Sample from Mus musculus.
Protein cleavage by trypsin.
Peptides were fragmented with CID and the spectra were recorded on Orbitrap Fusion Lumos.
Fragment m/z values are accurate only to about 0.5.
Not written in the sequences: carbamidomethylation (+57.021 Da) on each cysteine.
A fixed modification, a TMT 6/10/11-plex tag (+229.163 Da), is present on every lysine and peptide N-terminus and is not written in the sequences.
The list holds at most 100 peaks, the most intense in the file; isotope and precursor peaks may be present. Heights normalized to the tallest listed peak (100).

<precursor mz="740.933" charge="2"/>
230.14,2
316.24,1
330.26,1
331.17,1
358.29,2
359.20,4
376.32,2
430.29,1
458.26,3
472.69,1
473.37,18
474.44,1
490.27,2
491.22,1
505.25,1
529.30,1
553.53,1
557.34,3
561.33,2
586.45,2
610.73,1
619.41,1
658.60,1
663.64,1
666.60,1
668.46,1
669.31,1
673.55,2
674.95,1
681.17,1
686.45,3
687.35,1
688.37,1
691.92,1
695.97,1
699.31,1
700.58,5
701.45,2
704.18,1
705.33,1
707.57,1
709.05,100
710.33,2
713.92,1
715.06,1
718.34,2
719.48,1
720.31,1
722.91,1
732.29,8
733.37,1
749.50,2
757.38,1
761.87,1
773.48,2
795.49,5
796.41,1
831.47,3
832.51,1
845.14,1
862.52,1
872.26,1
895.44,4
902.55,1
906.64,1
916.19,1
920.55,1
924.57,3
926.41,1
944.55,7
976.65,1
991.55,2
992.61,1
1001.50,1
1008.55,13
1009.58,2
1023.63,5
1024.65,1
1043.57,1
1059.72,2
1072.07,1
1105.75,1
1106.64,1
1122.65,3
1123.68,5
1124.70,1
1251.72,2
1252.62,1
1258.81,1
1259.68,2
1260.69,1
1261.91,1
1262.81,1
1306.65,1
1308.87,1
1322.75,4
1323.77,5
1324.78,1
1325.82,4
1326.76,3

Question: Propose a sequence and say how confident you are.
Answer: QM(ox)NLYIPK [0.99]

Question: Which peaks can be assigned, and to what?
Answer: 473.37 y2, 1008.55 b6, 1123.68 y7, 359.20 y1-17, 895.44 b5, 376.32 y1, 991.55 b6-17, 1009.58 b6 isotope, 474.44 y2 isotope, 1124.70 y7 isotope, 992.61 b6-17 isotope

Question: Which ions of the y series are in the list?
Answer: y1, y2 and y7.

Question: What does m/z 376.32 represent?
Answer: At m/z 376.32 the ion is y1, which denotes the last residue (K), charge 1+.

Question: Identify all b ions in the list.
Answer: b5 and b6.

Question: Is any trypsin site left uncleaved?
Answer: No.